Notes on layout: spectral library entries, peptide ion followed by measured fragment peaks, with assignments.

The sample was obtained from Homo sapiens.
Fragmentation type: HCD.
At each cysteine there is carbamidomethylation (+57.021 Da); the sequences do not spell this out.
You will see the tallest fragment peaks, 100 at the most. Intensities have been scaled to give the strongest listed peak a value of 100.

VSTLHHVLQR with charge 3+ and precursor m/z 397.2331
(110.072 100) imm. H
(395.230 95) y6++
(652.390 75) y5+
(515.331 69) y4+
(326.698 68) y5++
(545.810 62) y9++
(416.262 32) y3+
(175.119 30) y1+
(275.125 26) int(HH)
(399.159 18)
(258.099 18)
(502.295 17) y8++
(372.553 15)
(789.449 14) y6+
(246.041 14)
(129.103 13)
(120.081 13)
(159.113 12) a2+
(621.374 12)
(527.800 12)
(301.061 12)
(569.305 11)
(333.051 10)
(147.113 10)
(209.140 10) int(HV-CO)
(504.275 9)
(237.135 9) int(HV)
(136.076 8)
(318.035 8)
(173.129 8)
(187.108 8) b2+
(156.102 8)
(451.771 8) y7++
(199.181 8)
(185.165 7) int(VL-CO)
(247.131 7) int(HH-CO)
(530.305 7)
(487.278 7) int(LHHV)
(550.245 7)
(439.232 6) int(STLH)
(355.216 6)
(303.177 6) y2+
(187.144 6) int(TL-CO)
(197.129 6) int(TL-H2O)
(174.113 6)
(244.047 6)
(251.151 6) int(LH)
(202.109 5)
(356.183 5)
(130.087 5)
(372.160 5)
(378.212 5)
(143.118 5)
(227.060 5)
(411.236 5)
(537.308 5) y9-H2O++ iso1
(536.803 5) y9-H2O++
(549.305 5)
(289.188 4)
(286.151 4) y2-NH3+
(389.722 4)
(102.056 4)
(386.222 4)
(227.175 4)
(451.266 4)
(352.198 4) int(TLH)
(244.142 4)
(228.032 4)
(507.794 4)
(141.103 4)
(215.140 4) int(TL)
(635.361 4) y5-NH3+
(377.707 3)
(383.722 3)
(508.311 3)
(259.052 3)
(218.150 3)
(260.198 3)
(350.219 3) int(HVL)
(374.195 3) int(HHV)
(498.270 3)
(447.229 3)
(676.336 3)
(201.124 3)
(213.160 3) int(VL)
(364.210 3) y9+++
(576.287 3)
(223.155 3) int(LH-CO)
(245.035 3)
(230.145 3)
(371.237 3)
(402.269 3)
(319.053 3)
(158.093 3) y1-NH3+
(288.204 3)
(399.237 3) y3-NH3+
(138.067 3)
(101.071 3) imm. Q
(302.074 2)
(139.076 2)
Match confidence: 99%

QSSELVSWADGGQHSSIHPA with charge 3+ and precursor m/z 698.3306
(187.108 100) y2+
(725.329 66) y14++
(692.661 53) prec-NH3+++
(415.145 36) b4-NH3+
(774.865 34) y15++
(696.413 32)
(692.324 31) prec-H2O+++
(110.072 28) imm. H
(120.081 25)
(681.812 25) y13++
(588.777 19) y12++
(528.231 19) b5-NH3+
(129.102 19)
(159.092 17) imm. W
(990.468 16) y10+
(495.741 15) y10++
(397.135 15)
(216.098 15) b2+
(136.076 15)
(888.890 14)
(199.072 14) b2-NH3+
(731.368 13) b7+
(217.083 13) int(SE)
(170.117 13)
(632.279 12)
(748.377 12) y7+
(1176.521 12) y12+
(1263.565 11)
(1105.504 11) y11+
(185.165 11)
(831.390 10) y16++
(611.314 10) y6+
(379.127 10)
(944.933 10) b18-H2O++
(171.077 9)
(324.167 9) y3+
(414.162 9) b4-H2O+
(101.071 9) a1+
(889.882 9)
(147.113 9)
(198.088 8) b2-H2O+
(102.055 8) imm. E
(804.366 8)
(330.166 8) int(SEL)
(815.847 8)
(130.065 8)
(527.244 8) b5-H2O+
(274.119 8) int(SW)
(876.899 7) b17-NH3++
(627.310 7) b6-NH3+
(686.651 7)
(626.312 7) b6-H2O+
(553.254 7) y11++
(867.388 6)
(815.348 6)
(246.126 6) int(SW-CO)
(1264.536 6)
(1449.649 6) y14+
(939.433 6) y18++
(545.249 6) b5+
(286.103 6) b3-NH3+
(133.086 6)
(716.323 6) y14-H2O++
(930.934 6) y18-NH3++
(492.209 6)
(776.354 6) b15-H2O++
(1085.484 6) b10-H2O+
(940.451 6)
(188.102 6) a2+
(170.093 5)
(592.932 5)
(207.113 5)
(810.853 5)
(1126.476 5)
(771.836 5)
(451.743 5)
(260.197 5)
(175.119 5)
(215.139 3) int(EL-CO)
(218.150 3)
(792.376 3)
(687.342 3)
(243.134 3) int(EL)
(650.300 3)
(417.198 3) int(SSEL)
(983.446 3)
(1030.589 3)
(1362.602 3) y13+
(482.222 3)
(156.077 3)
(896.412 3)
(819.866 3) b16-H2O++
(524.276 3) y5+
(200.139 3)
(471.191 3)
(285.119 3) b3-H2O+
(845.394 2)
(432.172 2) b4+
(159.079 2)
(794.355 2)
Match confidence: 99%

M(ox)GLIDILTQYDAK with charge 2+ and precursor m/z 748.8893
(318.148 100) b3+
(130.065 89)
(205.064 66) b2+
(1066.544 65) y9+
(183.113 60)
(1179.628 55) y10+
(170.060 52)
(173.129 42)
(838.441 39)
(120.081 39)
(725.348 39) y6+
(110.072 31)
(136.076 31) imm. Y
(159.091 28)
(878.439 28)
(900.494 25)
(951.507 24)
(290.154 24) a3+
(147.113 22) y1+
(129.103 21) y1-H2O+
(230.114 21)
(254.149 20) b3-CH4SO+
(546.261 20) b5+
(213.087 19)
(400.240 18)
(163.112 18)
(382.222 17)
(715.444 17)
(839.431 17)
(201.124 17) y2-NH3+
(828.530 16)
(451.668 15)
(496.240 10) y4+
(101.071 10) imm. Q
(298.139 10)
(740.387 9)
(171.149 9)
(252.110 9)
(624.300 9) y5+
(294.243 8)
(1235.638 8)
(544.345 8)
(199.181 8)
(779.361 8)
(172.134 8)
(185.165 8)
(218.149 8) y2+
(342.202 8) int(LID)
(1048.555 8)
(716.884 7) prec-CH4SO++
(228.134 7)
(200.140 7) y2-H2O+
(130.087 7) y1-NH3+
(360.154 7)
(154.122 7)
(691.414 6)
(730.357 6)
(992.514 6)
(226.119 6)
(528.253 6) b5-H2O+
(170.118 6)
(157.134 6)
(184.072 6)
(799.483 6)
(1236.662 6)
(734.356 6)
(234.093 6)
(280.128 6)
(494.232 6)
(515.333 6)
(312.252 6)
(991.548 5)
(333.174 5) y3+
(402.242 5)
(155.119 5)
(185.128 5)
(381.156 5)
(713.328 5)
(187.144 5)
(215.140 5)
(489.272 5)
(704.356 5)
(112.915 5)
(524.793 5)
(175.120 5)
(437.207 5)
(365.220 5)
(391.235 5)
(820.431 4)
(188.690 4)
(695.341 4)
(528.798 4)
(177.068 4) a2+
(284.160 4)
(571.315 4)
(109.102 4)
(295.971 4)
(156.077 4)
(171.077 4)
(341.796 4)
Match confidence: 99%

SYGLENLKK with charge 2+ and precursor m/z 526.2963
(223.109 100) a2+
(801.485 73) y7+
(251.104 14) b2+
(631.380 13) y5+
(308.125 11) b3+
(136.076 11) imm. Y
(482.779 10) y8++
(401.246 8) y7++
(129.103 7) y1-H2O+
(744.464 6) y6+
(147.113 6) y1+
(502.337 6) y4+
(275.209 5) y2+
(178.087 5)
(444.258 5)
(838.435 4)
(510.258 3)
(130.087 3) y1-NH3+
(143.118 3) int(GL-CO)
(499.290 3)
(581.320 3)
(784.462 3) y7-NH3+
(185.166 3)
(388.293 3) y3+
(171.113 2) int(GL)
(357.178 2) int(LEN)
(499.770 2)
(414.202 2) int(GLEN)
(182.082 2)
(613.370 2) y5-H2O+
(482.263 2)
(783.474 2) y7-H2O+
(244.094 2) int(EN)
(393.216 2)
(673.396 2)
(213.160 2)
(964.549 2) y8+
(767.396 2)
(242.187 1) int(LK)
(500.278 1)
(160.076 1)
(291.163 1)
(257.198 1) y2-H2O+
(397.172 1)
(517.293 1) prec-H2O++
(419.721 1)
(777.380 1) b7+
(284.198 1)
(614.362 1)
(300.156 1) int(GLE)
(655.381 1)
(228.135 1) int(NL)
Match confidence: 99%

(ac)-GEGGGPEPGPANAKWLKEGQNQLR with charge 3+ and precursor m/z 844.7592
(954.015 100) y17++
(636.345 37) y10++
(1067.565 20) y19++ iso1
(227.102 19) int(PE)
(343.124 16) b4+
(400.146 14) b5+
(1067.065 14) y19++
(286.103 12) b3+
(972.516 10) y8+
(905.481 10) y16++
(876.980 10) y15++
(715.388 9) y6+
(284.124 8) int(GPE)
(838.746 8) prec-H2O+++
(946.004 8) y17-NH3++ iso1
(768.735 7) y22+++
(382.134 7) b5-H2O+
(413.723 7)
(1095.564 6) y20++
(499.288 6)
(229.081 6) b2+
(673.691 6)
(1096.079 5)
(700.038 5)
(155.081 5) int(GP)
(325.114 5) b4-H2O+
(1049.549 5)
(1124.590 5) y21++ iso1
(945.508 5) y17-NH3++
(731.051 5)
(1010.033 4) y18-NH3++
(1271.705 4) y10+
(711.711 4)
(268.093 3) b3-H2O+
(129.102 3)
(199.108 3) int(PE-CO)
(699.701 3)
(1124.098 3) y21++
(1272.691 3)
(288.203 2) y2+
(341.145 2) int(GGPE)
(175.118 2) y1+
(313.022 2)
(1085.601 2) y9+
(406.887 2)
(750.055 2)
(499.215 2)
(784.391 2)
(1194.559 2)
(1009.555 2)
(630.338 2)
(301.114 2) int(EGGG)
(256.129 2)
(580.238 2)
(323.170 2) int(PGPA)
(313.151 2)
(398.167 2)
(380.156 2)
(1049.045 2)
(1153.095 2)
(543.310 2) y9++
(719.361 2)
(608.236 2) b7-H2O+
(673.358 2)
(471.236 2)
(700.390 1) y11++
(490.246 1)
(294.951 1)
(127.086 1) int(GP-CO)
(226.118 1) int(GPA)
(482.267 1)
(496.212 1)
(115.086 1)
(216.098 1)
(130.050 1)
(212.101 1) int(GGP)
(381.167 1)
(211.067 1) b2-H2O+
Match confidence: 99%